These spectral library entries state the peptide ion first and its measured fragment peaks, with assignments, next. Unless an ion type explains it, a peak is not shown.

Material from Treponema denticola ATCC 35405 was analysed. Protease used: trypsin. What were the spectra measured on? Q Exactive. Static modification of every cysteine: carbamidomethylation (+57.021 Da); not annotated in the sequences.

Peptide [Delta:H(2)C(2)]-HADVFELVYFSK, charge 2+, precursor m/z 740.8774
	120.0808 -- 59 "Imm-F"
	129.1021 -- 41 "y1-H2O"
	130.0862 -- 23 "y1-NH3"
	136.0756 -- 66 "Imm-Y"
	136.0867 -- 54 "a1"
	147.1127 -- 32 "y1"
	164.0818 -- 48 "b1"
	185.1644 -- 3 "LV-CO internal"
	207.1252 -- 16 "a2"
	213.1592 -- 3 "LV internal"
	215.1384 -- 5 "EL-CO internal"
	216.1341 -- 15 "y2-H2O"
	234.1446 -- 57 "y2"
	235.1197 -- 39 "b2"
	235.1441 -- 5 "VY-CO internal"
	243.1333 -- 4 "EL internal"
	263.1388 -- 4 "VY internal"
	277.1177 -- 12 "FE internal"
	283.1436 -- 12 "YF-CO internal"
	311.1392 -- 7 "YF internal"
	350.1454 -- 60 "b3"
	362.1691 -- 3 "DVF internal"
	363.1635 -- 3 "b6++"
	376.1855 -- 5 "VFE internal"
	381.2124 -- 29 "y3"
	390.2022 -- 11 "FEL internal"
	398.1713 -- 4 "YFS internal"
	419.7083 -- 3 "b7++"
	421.2188 -- 23 "a4"
	449.2137 -- 52 "b4"
	489.2725 -- 4 "VFEL internal"
	491.2131 -- 9 "DVFE internal"
	544.2764 -- 22 "y4"
	568.2863 -- 9 "a5"
	596.2825 -- 29 "b5"
	643.3447 -- 5 "y5"
	697.3296 -- 7 "a6"
	725.3243 -- 100 "b6"
	810.4135 -- 16 "a7"
	838.4080 -- 84 "b7"
	909.4811 -- 7 "a8"
	937.4764 -- 40 "b8"
	1100.5350 -- 7 "b9"
Posterior probability: 85%